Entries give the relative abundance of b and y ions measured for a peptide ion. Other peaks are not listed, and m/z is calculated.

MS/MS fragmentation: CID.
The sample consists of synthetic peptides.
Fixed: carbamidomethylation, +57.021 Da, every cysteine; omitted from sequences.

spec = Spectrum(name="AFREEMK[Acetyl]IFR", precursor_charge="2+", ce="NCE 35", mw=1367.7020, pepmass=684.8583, msms=[(994.503, 1000, "y7+"), (736.417, 940, "y5+"), (1047.529, 760, "b8+"), (633.299, 600, "b5+"), (1194.598, 590, "b9+"), (865.460, 560, "y6+"), (934.445, 540, "b7+"), (605.377, 410, "y4+"), (575.805, 260, "y8++"), (435.271, 210, "y3+"), (375.214, 190, "b3+"), (504.257, 190, "b4+"), (322.187, 180, "y2+"), (649.340, 150, "y9++"), (764.340, 140, "b6+"), (467.726, 110, "b7++"), (597.802, 90, "b9++"), (219.113, 40, "b2+"), (433.234, 30, "y6++"), (524.268, 20, "b8++"), (1150.604, 20, "y8+"), (317.153, 10, "b5++"), (368.712, 10, "y5++")])

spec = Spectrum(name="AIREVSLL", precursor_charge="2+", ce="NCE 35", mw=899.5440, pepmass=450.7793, msms=[(769.457, 1000, "b7+"), (385.232, 400, "b7++"), (656.373, 330, "b6+"), (569.341, 300, "b5+"), (332.218, 140, "y3+"), (245.186, 130, "y2+"), (716.430, 120, "y6+"), (132.102, 110, "y1+"), (341.230, 80, "b3+"), (470.272, 40, "b4+"), (185.128, 30, "b2+"), (328.690, 30, "b6++"), (431.286, 30, "y4+"), (560.329, 30, "y5+")])

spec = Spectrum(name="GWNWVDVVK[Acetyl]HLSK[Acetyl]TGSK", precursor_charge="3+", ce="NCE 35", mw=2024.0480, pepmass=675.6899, msms=[(891.481, 1000, "y15++"), (741.420, 520, "y13++"), (834.459, 420, "y14++"), (691.886, 280, "y12++"), (544.230, 100, "b4+"), (649.352, 90, "y6+"), (244.108, 80, "b2+"), (643.299, 80, "b5+"), (562.320, 60, "y5+"), (584.838, 60, "y10++"), (634.372, 60, "y11++"), (358.151, 50, "b3+"), (535.304, 50, "y9++"), (632.317, 50, "b10++"), (450.251, 40, "y8++"), (732.375, 40, "b12++"), (857.394, 30, "b7+"), (392.214, 20, "y4+"), (563.788, 20, "b9++"), (762.436, 20, "y7+"), (939.979, 20, "b16++"), (956.462, 20, "b8+"), (758.326, 10, "b6+"), (817.428, 10, "b13++"), (867.952, 10, "b14++"), (899.495, 10, "y8+")])

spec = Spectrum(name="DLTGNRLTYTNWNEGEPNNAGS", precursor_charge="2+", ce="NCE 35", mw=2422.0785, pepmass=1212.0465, msms=[(1864.846, 1000, "b16+"), (559.247, 940, "y6+"), (1131.015, 830, "b20++"), (1034.526, 600, "b9+"), (1135.574, 360, "b10+"), (1435.696, 360, "b12+"), (871.463, 350, "b8+"), (1678.782, 340, "b14+"), (1389.567, 330, "y13+"), (1159.525, 280, "b21++"), (988.397, 260, "y10+"), (1249.617, 250, "b11+"), (1549.739, 210, "b13+"), (1174.476, 200, "y11+"), (1288.519, 200, "y12+"), (745.311, 180, "y8+"), (770.416, 180, "b7+"), (1552.630, 170, "y14+"), (1047.467, 130, "y19++"), (874.354, 120, "y9+"), (1097.991, 120, "y20++"), (657.331, 110, "b6+"), (1038.474, 90, "b18++"), (1653.678, 90, "y15+"), (1735.803, 70, "b15+"), (1095.496, 60, "b19++"), (688.290, 30, "y7+"), (1154.533, 30, "y21++"), (981.453, 20, "b17++"), (1018.956, 20, "y18++"), (1766.762, 20, "y16+"), (1922.863, 10, "y17+")])

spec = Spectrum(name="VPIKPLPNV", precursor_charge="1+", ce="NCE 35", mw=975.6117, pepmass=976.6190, msms=[(648.444, 1000, "b6+"), (539.319, 520, "y5+"), (667.414, 410, "y6+"), (329.182, 400, "y3+"), (438.307, 230, "b4+"), (877.551, 230, "y8+"), (859.540, 170, "b8+"), (780.498, 70, "y7+"), (310.213, 60, "b3+"), (535.360, 40, "b5+"), (442.266, 30, "y4+"), (745.497, 20, "b7+")])

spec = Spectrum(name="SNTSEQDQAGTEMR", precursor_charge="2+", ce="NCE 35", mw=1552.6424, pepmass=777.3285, msms=[(593.271, 1000, "y5+"), (664.308, 760, "y6+"), (907.394, 650, "y8+"), (1035.452, 590, "y9+"), (676.791, 530, "y12++"), (961.386, 370, "b9+"), (792.367, 360, "y7+"), (435.202, 350, "y3+"), (1164.495, 260, "y10+"), (536.250, 250, "y4+"), (1251.527, 250, "y11+"), (890.349, 240, "b8+"), (762.290, 230, "b7+"), (306.159, 200, "y2+"), (647.263, 150, "b6+"), (1018.407, 130, "b10+"), (1119.455, 130, "b11+"), (519.205, 100, "b5+"), (733.812, 90, "y13++"), (1248.497, 90, "b12+"), (1352.575, 70, "y12+"), (1379.538, 60, "b13+"), (303.130, 50, "b3+"), (626.267, 50, "y11++"), (582.751, 40, "y10++"), (396.687, 20, "y7++"), (518.230, 20, "y9++"), (390.162, 10, "b4+")])

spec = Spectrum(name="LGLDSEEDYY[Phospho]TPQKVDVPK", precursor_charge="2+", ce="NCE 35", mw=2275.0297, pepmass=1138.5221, msms=[(910.536, 1000, "y8+"), (939.414, 500, "y15++"), (1933.810, 460, "b16+"), (1065.469, 370, "b18++"), (1366.509, 320, "b11+"), (1011.583, 290, "y9+"), (1417.676, 200, "y11+"), (1053.469, 160, "y17++"), (859.368, 130, "b8+"), (996.927, 130, "y16++"), (458.261, 120, "y4+"), (1265.461, 120, "b10+"), (343.234, 110, "y3+"), (685.424, 110, "y6+"), (557.329, 90, "y5+"), (1016.943, 90, "b17++"), (709.342, 80, "y11++"), (1532.703, 70, "y12+"), (967.409, 60, "b16++"), (1081.980, 60, "y18++"), (399.224, 50, "b4+"), (813.483, 50, "y7+"), (860.361, 50, "b14++"), (1591.620, 50, "b13+"), (1661.746, 50, "y13+"), (1719.715, 50, "b14+"), (1818.783, 50, "b15+"), (744.341, 40, "b7+"), (895.898, 40, "y14++"), (615.298, 30, "b6+"), (627.810, 30, "y10++"), (909.895, 30, "b15++"), (1022.431, 30, "b9+"), (506.295, 20, "y9++"), (1790.788, 20, "y14+"), (1877.820, 20, "y15+"), (1463.561, 10, "b12+")])

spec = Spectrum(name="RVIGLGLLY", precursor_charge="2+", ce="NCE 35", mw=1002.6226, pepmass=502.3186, msms=[(411.782, 1000, "b8++"), (709.472, 970, "b7+"), (822.556, 900, "b8+"), (295.165, 400, "y2+"), (182.081, 360, "y1+"), (539.366, 240, "b5+"), (355.240, 220, "b7++"), (465.271, 160, "y4+"), (369.261, 70, "b3+"), (635.376, 60, "y6+"), (596.388, 50, "b6+"), (748.460, 30, "y7+"), (256.177, 20, "b2+"), (408.249, 20, "y3+"), (426.282, 10, "b4+")])

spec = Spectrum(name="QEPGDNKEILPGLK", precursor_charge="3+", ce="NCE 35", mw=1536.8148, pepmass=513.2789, msms=[(506.314, 1000, "y9++"), (641.253, 947, "b6+"), (414.271, 268, "y4+"), (527.355, 250, "y5+"), (769.482, 196, "y7+"), (258.108, 107, "b2+"), (592.338, 89, "y11++"), (449.699, 54, "b8++"), (207.639, 18, "y4++"), (385.245, 18, "y7++"), (563.827, 18, "y10++"), (696.362, 18, "b13++")])

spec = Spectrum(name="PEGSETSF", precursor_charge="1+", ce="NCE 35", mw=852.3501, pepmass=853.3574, msms=[(500.199, 1000, "b5+"), (601.246, 807, "b6+"), (688.278, 719, "b7+"), (284.124, 509, "b3+"), (371.156, 316, "b4+"), (627.262, 193, "y6+"), (756.305, 140, "y7+"), (354.166, 88, "y3+"), (483.209, 35, "y4+"), (570.241, 35, "y5+"), (253.118, 18, "y2+")])

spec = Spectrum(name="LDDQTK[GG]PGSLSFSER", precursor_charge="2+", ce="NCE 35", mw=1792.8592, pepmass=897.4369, msms=[(979.484, 1000, "y9+"), (815.389, 390, "b6+"), (840.895, 100, "y14++"), (625.294, 90, "y5+"), (783.381, 80, "y13++"), (1221.622, 80, "y10+"), (573.251, 50, "b5+"), (1169.580, 40, "b10+"), (1322.670, 40, "y11+"), (472.204, 30, "b4+"), (538.262, 30, "y4+"), (738.378, 30, "y6+"), (825.410, 30, "y7+"), (391.194, 20, "y3+"), (661.839, 20, "y11++"), (725.868, 20, "y12++"), (882.432, 20, "y8+"), (1256.612, 20, "b11+"), (1403.680, 20, "b12+"), (344.145, 10, "b3+"), (611.315, 10, "y10++"), (702.344, 10, "b12++"), (810.381, 10, "b14++"), (1056.496, 10, "b9+"), (1619.755, 10, "b14+")])